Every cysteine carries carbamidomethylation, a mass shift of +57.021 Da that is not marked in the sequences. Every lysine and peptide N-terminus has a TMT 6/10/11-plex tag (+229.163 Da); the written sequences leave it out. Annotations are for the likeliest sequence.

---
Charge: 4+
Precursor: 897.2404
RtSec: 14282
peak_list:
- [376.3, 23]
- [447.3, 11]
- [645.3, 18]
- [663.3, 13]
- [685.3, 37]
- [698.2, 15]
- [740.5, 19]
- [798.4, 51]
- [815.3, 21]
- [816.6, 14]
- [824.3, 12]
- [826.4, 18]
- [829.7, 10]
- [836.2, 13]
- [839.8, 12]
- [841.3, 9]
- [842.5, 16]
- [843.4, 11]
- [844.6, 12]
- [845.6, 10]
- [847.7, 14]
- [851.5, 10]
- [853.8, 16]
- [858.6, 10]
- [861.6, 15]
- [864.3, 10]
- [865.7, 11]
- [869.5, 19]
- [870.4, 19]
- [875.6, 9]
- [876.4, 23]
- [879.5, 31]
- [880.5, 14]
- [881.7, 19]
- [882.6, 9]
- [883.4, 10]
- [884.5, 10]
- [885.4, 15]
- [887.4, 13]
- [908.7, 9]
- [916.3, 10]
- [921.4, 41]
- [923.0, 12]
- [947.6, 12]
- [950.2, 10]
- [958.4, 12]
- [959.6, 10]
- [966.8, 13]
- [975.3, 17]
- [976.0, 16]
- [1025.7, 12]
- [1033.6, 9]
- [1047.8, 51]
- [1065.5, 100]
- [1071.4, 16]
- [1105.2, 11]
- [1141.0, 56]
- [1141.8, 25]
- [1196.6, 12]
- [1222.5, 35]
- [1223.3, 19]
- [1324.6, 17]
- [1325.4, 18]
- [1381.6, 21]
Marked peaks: 376.3 = y1 +K, 447.3 = y2 +A, 663.3 = y4 +DT, 826.4 = y5 +Y, 1196.6 = y19^2, 1105.2 = b18^2, 1141.0 = b19^2 +A, 1222.5 = b20^2 +Y, 1324.6 = b22^2 +FG, 645.3 = y4-H2O
ID: GLYQGFNVSVQGIIIYRAAYFGIYDTAK (high)
Modifications: only the fixed ones | Protein's organism: Rattus norvegicus | Neutral mass: 3584.932 Da | Residues the ladder does not order: G1-S9, V10-A18, F21-G22, D25-T26

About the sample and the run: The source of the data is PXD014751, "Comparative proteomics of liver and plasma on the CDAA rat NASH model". Source species: Rattus norvegicus. The enzyme used for digestion was trypsin. MS/MS on Orbitrap Fusion Lumos, fragmentation by CID. The fragment scans are low resolution (about ±0.5 m/z).